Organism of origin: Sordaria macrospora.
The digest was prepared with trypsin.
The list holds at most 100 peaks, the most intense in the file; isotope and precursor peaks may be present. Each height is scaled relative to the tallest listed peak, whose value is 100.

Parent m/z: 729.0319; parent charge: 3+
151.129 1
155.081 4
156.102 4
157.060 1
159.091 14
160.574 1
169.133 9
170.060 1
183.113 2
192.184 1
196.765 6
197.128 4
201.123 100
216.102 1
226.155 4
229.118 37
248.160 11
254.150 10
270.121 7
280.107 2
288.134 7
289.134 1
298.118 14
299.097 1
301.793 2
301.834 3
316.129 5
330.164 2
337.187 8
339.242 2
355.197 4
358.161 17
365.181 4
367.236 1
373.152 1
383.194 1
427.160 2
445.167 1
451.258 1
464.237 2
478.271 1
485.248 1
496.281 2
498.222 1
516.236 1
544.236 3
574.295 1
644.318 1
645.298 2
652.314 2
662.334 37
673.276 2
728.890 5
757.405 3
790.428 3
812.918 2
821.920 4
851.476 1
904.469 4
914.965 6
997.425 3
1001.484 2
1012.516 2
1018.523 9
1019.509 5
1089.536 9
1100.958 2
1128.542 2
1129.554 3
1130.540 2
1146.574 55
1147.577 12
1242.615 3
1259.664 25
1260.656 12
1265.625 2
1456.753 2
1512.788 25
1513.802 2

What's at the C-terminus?
K (lysine).

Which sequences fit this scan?
* DIEWEGPVLGANNKPTSETK: near certain, 99%

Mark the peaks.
{"155.08": "int GP", "159.09": "imm. W", "169.13": "int PV-CO", "197.13": "int PV", "201.12": "a2", "226.16": "int KP", "229.12": "b2", "248.16": "y2", "254.15": "int GPV", "288.13": "int EW-CO", "289.13": "int EW-CO 13C", "298.12": "int EW-H2O", "316.13": "int EW", "330.16": "a3", "358.16": "b3", "373.15": "int WEG", "383.19": "int EGPV", "464.24": "y4", "544.24": "b4", "644.32": "y6-H2O", "645.30": "y6-NH3", "662.33": "y6", "673.28": "b5", "790.43": "y7", "812.92": "y16-NH3++", "904.47": "y8", "1001.48": "y9-NH3", "1018.52": "y9", "1089.54": "y10", "1128.54": "y11-H2O", "1129.55": "y11-NH3", "1146.57": "y11", "1147.58": "y11 13C", "1242.62": "y12-NH3", "1259.66": "y12", "1512.79": "y15", "1513.80": "y15 13C"}